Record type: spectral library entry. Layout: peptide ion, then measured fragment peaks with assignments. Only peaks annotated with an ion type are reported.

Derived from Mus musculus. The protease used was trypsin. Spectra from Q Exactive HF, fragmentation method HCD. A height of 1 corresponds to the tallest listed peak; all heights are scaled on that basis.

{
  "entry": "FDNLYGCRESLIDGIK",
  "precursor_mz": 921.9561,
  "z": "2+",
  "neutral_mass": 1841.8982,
  "peak_list": {"120.081": [0.268, "F immonium"], "129.102": [0.452, "y1-H2O"], "130.086": [0.400, "y1-NH3"], "136.076": [0.115, "Y immonium"], "147.113": [0.981, "y1"], "200.140": [0.079, "int(NL-CO)"], "201.124": [0.067, "int(SL)"], "228.135": [0.063, "int(NL)"], "260.196": [0.160, "y2"], "263.103": [0.156, "b2"], "286.138": [0.066, "int(IDG)"], "317.218": [1.000, "y3"], "343.163": [0.066, "int(DNL)"], "377.146": [0.342, "b3"], "432.246": [0.382, "y4"], "462.235": [0.131, "a4"], "490.230": [0.119, "b4"], "545.332": [0.095, "y5"], "640.409": [0.059, "y6-H2O"], "649.796": [0.056, "b11^2"], "677.342": [0.098, "y12^2"], "745.446": [0.067, "y7"], "790.908": [0.713, "y14^2"], "792.364": [0.064, "b14^2"], "848.419": [0.057, "y15^2"], "912.948": [0.255, "precursor-H2O^2"], "1173.594": [0.057, "y11-NH3"], "1190.619": [0.150, "y11"], "1270.585": [0.061, "a11"], "1298.584": [0.187, "b11"], "1335.663": [0.067, "y12-H2O"], "1336.661": [0.080, "y12-NH3"], "1353.674": [0.157, "y12"], "1383.679": [0.119, "a12"], "1411.667": [0.175, "b12"], "1526.698": [0.615, "b13"], "1583.703": [0.355, "b14"], "1668.813": [0.156, "a15"], "1696.800": [0.161, "b15"]}
}
Estimated confidence: 0.99